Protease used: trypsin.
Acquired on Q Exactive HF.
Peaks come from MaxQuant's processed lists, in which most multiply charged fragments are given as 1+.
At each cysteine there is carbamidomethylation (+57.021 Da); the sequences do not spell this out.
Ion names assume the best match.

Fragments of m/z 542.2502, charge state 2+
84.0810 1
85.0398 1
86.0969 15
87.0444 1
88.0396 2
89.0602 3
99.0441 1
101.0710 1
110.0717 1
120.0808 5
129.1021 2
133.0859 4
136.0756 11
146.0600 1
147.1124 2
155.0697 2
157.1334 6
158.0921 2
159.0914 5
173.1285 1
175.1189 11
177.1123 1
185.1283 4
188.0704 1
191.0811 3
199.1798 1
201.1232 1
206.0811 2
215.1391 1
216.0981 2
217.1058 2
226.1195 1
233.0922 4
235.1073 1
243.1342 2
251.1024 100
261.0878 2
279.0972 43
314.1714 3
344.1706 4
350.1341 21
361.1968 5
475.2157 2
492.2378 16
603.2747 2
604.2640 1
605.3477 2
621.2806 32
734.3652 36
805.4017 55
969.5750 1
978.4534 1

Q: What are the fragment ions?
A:
y1+ +R: 175.1189
y2+ +W: 361.1968
y3+ +M: 492.2378
y4+ +E: 621.2806
y5+ +L: 734.3652
y6+ +A: 805.4017
b2+ +DY: 279.0972
b3+ +A: 350.1341
y1-NH3+: 158.0921
y2-NH3+: 344.1706
y3-NH3+: 475.2157
y4-H2O+: 603.2747
b2-H2O+: 261.0878
a1+: 88.0396
a2+: 251.1024
int(AL-CO): 157.1334
int(AL): 185.1283
int(LE-CO): 215.1391
int(YA): 235.1073
int(LE): 243.1342
int(ALE): 314.1714
Imm-L/I: 86.0969
Imm-Y: 136.0756
Imm-W: 159.0914

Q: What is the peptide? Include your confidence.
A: DYALEMWR
Confidence: confident
Runners-up: none

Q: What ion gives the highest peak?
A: The signal at m/z 251.1024 corresponds to a2+, namely the first 2 residues (DY), charge 1+, minus CO.